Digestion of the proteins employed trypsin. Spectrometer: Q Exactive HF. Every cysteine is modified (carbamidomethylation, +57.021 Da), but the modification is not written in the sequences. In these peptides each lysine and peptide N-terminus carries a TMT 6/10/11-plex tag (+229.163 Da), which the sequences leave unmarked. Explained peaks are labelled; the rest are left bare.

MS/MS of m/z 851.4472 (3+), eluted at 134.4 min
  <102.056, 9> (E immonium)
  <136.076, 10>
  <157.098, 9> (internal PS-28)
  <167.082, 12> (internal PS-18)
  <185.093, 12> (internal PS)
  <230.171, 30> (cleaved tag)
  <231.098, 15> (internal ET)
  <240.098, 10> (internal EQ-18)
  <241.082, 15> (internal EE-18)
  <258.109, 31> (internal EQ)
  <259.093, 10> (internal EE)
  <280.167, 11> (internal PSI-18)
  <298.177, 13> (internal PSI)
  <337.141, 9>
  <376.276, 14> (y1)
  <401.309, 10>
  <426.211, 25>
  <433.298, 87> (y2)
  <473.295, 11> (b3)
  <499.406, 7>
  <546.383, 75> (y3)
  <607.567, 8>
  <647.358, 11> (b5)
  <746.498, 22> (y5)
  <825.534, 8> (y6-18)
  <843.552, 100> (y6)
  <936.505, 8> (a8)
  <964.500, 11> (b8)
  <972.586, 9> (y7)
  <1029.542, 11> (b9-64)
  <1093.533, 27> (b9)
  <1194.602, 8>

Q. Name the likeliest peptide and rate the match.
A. AATSSM(ox)GLETEEQEPSIIGK (near certain, 99%)

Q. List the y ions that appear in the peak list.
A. y1, y2, y3, y5, y6 and y7.

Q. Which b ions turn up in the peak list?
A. b3, b5, b8 and b9.

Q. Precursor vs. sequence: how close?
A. The error is +4.1 ppm, given a calculated m/z of 851.4437.